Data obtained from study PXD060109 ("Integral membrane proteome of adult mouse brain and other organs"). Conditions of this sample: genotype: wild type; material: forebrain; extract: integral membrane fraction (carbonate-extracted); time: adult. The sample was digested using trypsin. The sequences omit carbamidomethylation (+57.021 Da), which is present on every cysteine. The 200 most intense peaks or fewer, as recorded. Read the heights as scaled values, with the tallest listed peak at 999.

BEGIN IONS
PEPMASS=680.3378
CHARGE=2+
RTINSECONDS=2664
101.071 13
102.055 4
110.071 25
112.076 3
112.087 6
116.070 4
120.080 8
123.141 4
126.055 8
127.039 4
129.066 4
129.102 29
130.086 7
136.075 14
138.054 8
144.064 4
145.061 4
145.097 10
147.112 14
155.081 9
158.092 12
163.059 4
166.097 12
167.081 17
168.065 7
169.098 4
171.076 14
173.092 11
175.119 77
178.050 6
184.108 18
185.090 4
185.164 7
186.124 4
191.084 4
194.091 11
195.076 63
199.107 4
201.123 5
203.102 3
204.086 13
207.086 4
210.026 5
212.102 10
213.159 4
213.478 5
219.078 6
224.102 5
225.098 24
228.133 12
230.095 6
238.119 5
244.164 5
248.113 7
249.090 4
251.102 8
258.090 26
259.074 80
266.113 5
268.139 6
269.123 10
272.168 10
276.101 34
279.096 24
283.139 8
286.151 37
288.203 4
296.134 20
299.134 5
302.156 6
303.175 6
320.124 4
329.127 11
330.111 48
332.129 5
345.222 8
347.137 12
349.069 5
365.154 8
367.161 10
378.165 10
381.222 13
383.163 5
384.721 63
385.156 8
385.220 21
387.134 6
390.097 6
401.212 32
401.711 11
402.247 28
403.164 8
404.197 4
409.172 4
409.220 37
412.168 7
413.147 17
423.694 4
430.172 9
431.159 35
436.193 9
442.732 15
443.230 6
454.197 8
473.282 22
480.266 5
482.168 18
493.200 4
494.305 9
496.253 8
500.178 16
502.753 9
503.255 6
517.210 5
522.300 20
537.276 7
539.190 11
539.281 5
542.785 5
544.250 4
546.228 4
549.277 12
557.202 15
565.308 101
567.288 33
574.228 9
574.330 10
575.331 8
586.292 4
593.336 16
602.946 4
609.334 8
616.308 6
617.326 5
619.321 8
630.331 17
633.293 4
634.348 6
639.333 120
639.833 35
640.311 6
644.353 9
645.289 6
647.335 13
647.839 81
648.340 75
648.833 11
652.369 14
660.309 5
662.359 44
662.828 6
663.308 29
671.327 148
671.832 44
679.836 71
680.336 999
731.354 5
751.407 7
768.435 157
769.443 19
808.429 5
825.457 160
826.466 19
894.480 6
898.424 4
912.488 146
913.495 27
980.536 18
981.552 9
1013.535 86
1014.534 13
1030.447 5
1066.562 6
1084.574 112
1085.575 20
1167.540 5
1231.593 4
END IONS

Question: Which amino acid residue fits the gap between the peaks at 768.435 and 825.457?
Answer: Taking the difference yields 57.022, in agreement with glycine (G), residue mass 57.021.

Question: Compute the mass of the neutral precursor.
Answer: 1358.661 Da; that is (m/z − 1.00728) times 2.

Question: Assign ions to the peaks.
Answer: 175.119 y1, 288.203 y2, 345.222 y3, 402.247 y4, 473.282 y5, 574.330 y6, 768.435 y8, 384.721 y8(2+), 825.457 y9, 912.488 y10, 1013.535 y11, 1084.574 y12, 542.785 y12(2+), 616.308 y13(2+), 276.101 b2, 347.137 b3, 158.092 y1-17, 751.407 y8-17, 808.429 y9-17, 894.480 y10-18, 1066.562 y12-18, 212.102 b2-64, 258.090 b2-18, 259.074 b2-17, 283.139 b3-64, 329.127 b3-18, 330.111 b3-17, 430.172 b4-18, 431.159 b4-17, 517.210 b5-18, 574.228 b6-18, 1167.540 b13-18, 101.071 a1, 648.340 parent-64(2+), 671.327 parent-18(2+), 680.336 parent(2+), 129.066 int(AG), 145.061 int(SG), 145.097 int(AT-28), 155.081 int(GP), 173.092 int(AT), 191.084 int(M[Oxidation]A-28), 199.107 int(PT), 219.078 int(M[Oxidation]A), 228.133 int(GGL), 112.087 imm(R-17), 385.220 y8(2+)+i, 575.331 y6+i, 671.832 parent-18(2+)+i, 769.443 y8+i, 826.466 y9+i, 913.495 y10+i, 1014.534 y11+i, 1085.575 y12+i

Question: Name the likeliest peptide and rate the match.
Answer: QM[Oxidation]ATSGPPTAGGLR
Estimated probability: 99%

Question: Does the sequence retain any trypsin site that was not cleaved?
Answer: No missed cleavages.

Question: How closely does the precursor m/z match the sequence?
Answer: Taking 680.3379 as the calculated m/z, the error equals -0.1 ppm.

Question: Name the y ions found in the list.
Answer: y1, y2, y3, y4, y5, y6, y8, y9, y10, y11, y12 and y13.

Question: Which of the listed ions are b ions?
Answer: b2 and b3.